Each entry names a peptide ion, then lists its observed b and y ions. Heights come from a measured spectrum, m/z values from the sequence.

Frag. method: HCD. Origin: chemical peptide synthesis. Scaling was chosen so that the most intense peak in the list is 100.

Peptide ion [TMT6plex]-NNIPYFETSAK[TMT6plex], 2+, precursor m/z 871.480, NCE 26
344.213[7] = b1
376.276[11] = y1
447.313[5] = y2
458.256[16] = b2
534.345[4] = y3
571.340[96] = b3
635.393[13] = y4
668.393[2] = b4
764.435[7] = y5
831.456[6] = b5
911.504[8] = y6
978.525[6] = b6
1074.567[1] = y7
1107.567[10] = b7
1171.620[100] = y8
1208.615[2] = b8
1284.704[6] = y9
1295.647[1] = b9
1366.684[4] = b10
1398.747[5] = y10

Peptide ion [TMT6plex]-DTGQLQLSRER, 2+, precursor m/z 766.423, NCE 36
175.119[36] = y1
304.162[6] = y2
345.197[27] = b1
446.245[7] = b2
460.263[2] = y3
503.266[4] = b3
515.294[1] = y8++
543.804[3] = y9++
547.295[3] = y4
594.328[100] = y10++
614.846[10] = b9++
631.325[16] = b4
660.379[3] = y5
679.367[23] = b10++
744.409[21] = b5
788.437[3] = y6
872.468[15] = b6
901.521[3] = y7
985.552[8] = b7
1029.580[1] = y8
1072.584[3] = b8
1086.601[4] = y9
1187.649[12] = y10
1228.685[3] = b9
1357.727[16] = b10

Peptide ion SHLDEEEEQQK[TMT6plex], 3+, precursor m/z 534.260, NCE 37
225.098[54] = b2
252.671[2] = y2++
338.182[30] = b3
376.276[100] = y1
453.209[26] = b4
504.334[72] = y2
582.252[26] = b5
632.393[15] = y3
711.294[33] = b6
761.435[2] = y4
840.337[26] = b7
969.380[9] = b8

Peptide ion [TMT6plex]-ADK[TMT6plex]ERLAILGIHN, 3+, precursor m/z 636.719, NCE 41
133.061[6] = y1
270.120[44] = y2
301.207[4] = b1
416.234[12] = b2
440.225[2] = y4
451.771[2] = b4++
529.822[8] = b5++
586.364[5] = b6++
621.882[23] = b7++
678.424[18] = b8++
734.966[17] = b9++
763.477[100] = b10++
820.019[8] = b11++
902.535[2] = b4
1525.947[2] = b10

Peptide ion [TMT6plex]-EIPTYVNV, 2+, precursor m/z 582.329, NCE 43
232.129[26] = y2
359.213[53] = b1
472.297[100] = b2
494.261[1] = y4
569.350[8] = b3
670.397[79] = b4
833.461[70] = b5
932.529[9] = b6
1046.572[2] = b7